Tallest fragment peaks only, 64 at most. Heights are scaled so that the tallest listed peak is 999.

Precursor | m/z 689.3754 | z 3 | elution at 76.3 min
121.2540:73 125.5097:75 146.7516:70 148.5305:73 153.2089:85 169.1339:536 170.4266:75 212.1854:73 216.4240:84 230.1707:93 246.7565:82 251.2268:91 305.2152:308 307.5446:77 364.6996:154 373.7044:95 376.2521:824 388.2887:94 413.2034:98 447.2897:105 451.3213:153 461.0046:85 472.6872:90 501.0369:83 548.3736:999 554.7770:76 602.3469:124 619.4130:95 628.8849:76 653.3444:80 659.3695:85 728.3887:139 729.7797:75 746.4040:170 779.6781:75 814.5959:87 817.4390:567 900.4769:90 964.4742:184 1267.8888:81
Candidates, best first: {"[+304.2071]-APEGSAM[+15.9949]PVTDAAPK[+304.2071]": "99%"}
Modifications: a TMTpro tag on the N-terminus, oxidation on M7 and a TMTpro tag on K15 | Formula: C77[13C]14H150N18[15N]4O29S | Theoretical neutral mass: 2065.1011 Da | Precursor error: +1.6 ppm | Matched intensity: 58% | Order taken from the database: P2-E3, P8-A12
Explained peaks: intact tag = 305.2152; b(1) = 376.2521; internal PVTD = 413.2034; y(1) = 451.3213; y(2) = 548.3736; b(3) = 602.3469; y(3) = 619.4130; b(4) = 659.3695; b(5)-H2O = 728.3887; b(5) = 746.4040; b(6) = 817.4390; b(7)-CH4SO = 900.4769; b(7) = 964.4742

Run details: Sample species: Rattus norvegicus. Protease: trypsin. Fragmentation by HCD; spectra measured on Orbitrap Fusion.